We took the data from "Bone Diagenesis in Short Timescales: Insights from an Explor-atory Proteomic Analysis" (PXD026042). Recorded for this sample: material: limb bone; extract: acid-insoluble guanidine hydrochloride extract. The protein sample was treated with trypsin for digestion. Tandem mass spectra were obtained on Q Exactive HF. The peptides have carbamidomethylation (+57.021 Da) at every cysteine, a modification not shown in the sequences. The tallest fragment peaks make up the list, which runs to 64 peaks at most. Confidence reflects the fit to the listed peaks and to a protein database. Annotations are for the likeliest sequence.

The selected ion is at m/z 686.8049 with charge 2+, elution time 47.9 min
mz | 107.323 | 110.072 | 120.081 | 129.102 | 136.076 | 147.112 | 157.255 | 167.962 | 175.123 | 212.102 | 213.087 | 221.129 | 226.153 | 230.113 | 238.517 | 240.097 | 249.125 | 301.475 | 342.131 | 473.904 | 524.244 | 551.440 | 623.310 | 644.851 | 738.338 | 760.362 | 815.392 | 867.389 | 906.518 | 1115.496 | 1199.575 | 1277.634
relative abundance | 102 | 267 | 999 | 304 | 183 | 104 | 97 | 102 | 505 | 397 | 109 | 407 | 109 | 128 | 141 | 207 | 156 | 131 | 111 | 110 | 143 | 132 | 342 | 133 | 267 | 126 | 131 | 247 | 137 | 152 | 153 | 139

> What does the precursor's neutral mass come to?
1371.595 Da; that is (m/z − 1.00728) times 2.

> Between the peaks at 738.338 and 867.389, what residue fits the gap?
The gap comes to 129.051. The residue that fits is glutamate (E), residue mass 129.043.

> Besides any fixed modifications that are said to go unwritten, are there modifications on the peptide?
Nope.

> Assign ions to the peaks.
y4 524.244 | y5 +V 623.310 | y6 +D 738.338 | y7 +E 867.389 | y9 +TF 1115.496 | b2-H2O 240.097 | b3-NH3 342.131 | a2 230.113 | imm(F) 120.081

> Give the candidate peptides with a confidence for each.
QETFEDVFSDR
Estimated probability: 99%

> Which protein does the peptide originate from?
Tartrate-resistant acid phosphatase type 5 (Acp5, P29288, Rattus norvegicus), residues 89 to 99 (shared; other genes: 1).

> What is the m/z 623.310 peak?
Ion: y5. m/z: 623.310. Corresponds to the last 5 residues (VFSDR), charge 1+.

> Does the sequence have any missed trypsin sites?
None were missed.

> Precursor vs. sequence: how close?
+0.7 ppm, based on a calculated m/z of 686.8044.